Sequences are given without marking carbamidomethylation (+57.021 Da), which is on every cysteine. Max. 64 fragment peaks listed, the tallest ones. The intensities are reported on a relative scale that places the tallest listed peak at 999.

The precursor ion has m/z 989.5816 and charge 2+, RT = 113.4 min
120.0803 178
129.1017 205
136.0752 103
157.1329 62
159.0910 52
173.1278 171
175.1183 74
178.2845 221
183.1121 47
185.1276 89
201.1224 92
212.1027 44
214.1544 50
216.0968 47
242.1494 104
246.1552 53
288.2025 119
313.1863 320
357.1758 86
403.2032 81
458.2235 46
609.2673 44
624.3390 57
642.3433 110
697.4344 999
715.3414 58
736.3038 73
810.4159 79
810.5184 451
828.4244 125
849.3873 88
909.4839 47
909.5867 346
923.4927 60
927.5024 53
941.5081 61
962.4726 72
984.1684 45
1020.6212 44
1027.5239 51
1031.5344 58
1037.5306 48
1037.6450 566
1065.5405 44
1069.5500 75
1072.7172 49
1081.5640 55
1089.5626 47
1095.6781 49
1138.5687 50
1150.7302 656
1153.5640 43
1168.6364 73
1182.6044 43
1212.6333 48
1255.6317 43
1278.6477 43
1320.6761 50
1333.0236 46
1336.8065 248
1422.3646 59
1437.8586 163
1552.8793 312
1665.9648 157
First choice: AIQIDTWLQVIPQLIAR, probability 0.99
PTMs: none; Formula: C92H152N24O24; Backbone bonds with an ion: 12 of 16; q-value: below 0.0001; From protein: Serine/threonine-protein kinase mTOR (MTOR, P42345); Protein's organism: Homo sapiens; Residues the ladder does not order: A1-I2, P12-I15
Labelled peaks:
120.0803 178 ?
129.1017 205 ?
136.0752 103 ?
157.1329 62 a2
159.0910 52 imm. W
173.1278 171 ?
175.1183 74 y1
178.2845 221 ?
183.1121 47 ?
185.1276 89 b2
201.1224 92 ?
212.1027 44 ?
214.1544 50 int(IQ-CO)
216.0968 47 ?
242.1494 104 int(IQ)
246.1552 53 y2
288.2025 119 ?
313.1863 320 b3
357.1758 86 int(QID)
403.2032 81 ?
458.2235 46 int(QIDT)
609.2673 44 ?
624.3390 57 b6-H2O
642.3433 110 b6
697.4344 999 y6
715.3414 58 ?
736.3038 73 ?
810.4159 79 b7-H2O
810.5184 451 y7
828.4244 125 b7
849.3873 88 ?
909.4839 47 ?
909.5867 346 y8
923.4927 60 b8-H2O
927.5024 53 ?
941.5081 61 b8
962.4726 72 ?
984.1684 45 ?
1020.6212 44 y9-NH3
1027.5239 51 ?
1031.5344 58 ?
1037.5306 48 ?
1037.6450 566 y9
1065.5405 44 ?
1069.5500 75 ?
1072.7172 49 ?
1081.5640 55 ?
1089.5626 47 ?
1095.6781 49 ?
1138.5687 50 ?
1150.7302 656 y10
1153.5640 43 ?
1168.6364 73 b10
1182.6044 43 ?
1212.6333 48 ?
1255.6317 43 ?
1278.6477 43 ?
1320.6761 50 ?
1333.0236 46 ?
1336.8065 248 y11
1422.3646 59 ?
1437.8586 163 y12
1552.8793 312 y13
1665.9648 157 y14

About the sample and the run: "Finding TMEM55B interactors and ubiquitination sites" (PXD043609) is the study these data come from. This one is from Homo sapiens. The sample: strain: U2OS; material: cells; genotype: overexpression of TMEM55B-GFP; extract: GFP immunoprecipitation, gel bands. Cleaved with trypsin. Spectra were recorded on Orbitrap Fusion Lumos using HCD fragmentation.